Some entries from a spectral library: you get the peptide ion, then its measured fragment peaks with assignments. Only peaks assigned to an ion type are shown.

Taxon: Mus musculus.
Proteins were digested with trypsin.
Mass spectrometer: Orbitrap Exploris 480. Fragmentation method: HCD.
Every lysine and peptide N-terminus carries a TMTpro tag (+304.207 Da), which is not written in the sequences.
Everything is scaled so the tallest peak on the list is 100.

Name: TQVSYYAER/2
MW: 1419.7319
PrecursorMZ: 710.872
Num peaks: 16
136.075 43 imm. Y
158.092 21 y1-NH3+
175.118 100 y1+
358.170 18 y3-NH3+
406.261 17 b1+
534.318 23 b2+
538.260 16 y4+
633.386 26 b3+
702.407 22 b4-H2O+
720.419 25 b4+
788.353 12 y6+
855.488 11 a5+
865.470 13 b5-H2O+
883.482 23 b5+
1015.484 19 y8+
1117.584 10 b7+
Chance of being right: 0.99

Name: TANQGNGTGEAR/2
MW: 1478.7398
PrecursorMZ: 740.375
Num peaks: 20
158.092 19 y1-NH3+
175.118 84 y1+
229.129 21 y2-NH3+
246.155 100 y2+
305.213 17 cleaved tag
406.260 26 b1+
477.298 14 b2+
590.287 16 y6+
591.339 36 b3+
687.303 12 y7-NH3+
719.398 27 b4+
731.368 21 p-H2O++
731.863 31 p-NH3++
761.351 32 y8+
776.419 14 b5+
889.409 16 y9+
986.425 13 y10-NH3+
1003.450 26 y10+
1074.488 47 y11+
1234.593 15 b10+
Chance of being right: 0.99

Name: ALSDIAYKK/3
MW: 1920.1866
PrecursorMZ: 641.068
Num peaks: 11
136.075 11 imm. Y
305.213 41 cleaved tag
348.255 17 a1+
376.251 30 b1+
451.318 52 y1+
489.334 13 b2+
691.393 100 b4+
773.476 13 y8++
804.477 25 b5+
875.513 51 b6+
1038.572 14 b7+
Chance of being right: 0.99

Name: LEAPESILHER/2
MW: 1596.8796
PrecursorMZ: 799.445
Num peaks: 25
175.118 78 y1+
251.149 14 LH internal
304.161 13 y2+
305.212 30 cleaved tag
390.301 29 a1+
418.296 46 b1+
424.192 43 y3-NH3+
441.218 26 y3+
519.344 12 a2+
537.275 17 y4-NH3+
547.340 57 b2+
554.303 23 y4+
618.376 55 b3+
754.417 69 y6+
790.932 19 p-NH3++
844.471 14 b5+
913.492 12 b6-H2O+
931.502 30 b6+
963.484 16 y8-NH3+
980.512 66 y8+
1034.523 13 y9-NH3+
1044.587 18 b7+
1051.549 100 y9+
1157.671 29 b8+
1180.592 62 y10+
Chance of being right: 0.99

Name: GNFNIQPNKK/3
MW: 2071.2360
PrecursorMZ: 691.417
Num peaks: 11
120.080 16 imm. F
305.213 36 cleaved tag
362.235 17 b1+
451.319 24 y1+
476.278 34 b2+
547.859 31 y4++
623.345 22 b3+
737.386 100 b4+
850.470 50 b5+
978.530 36 b6+
1094.711 69 y4+
Chance of being right: 0.99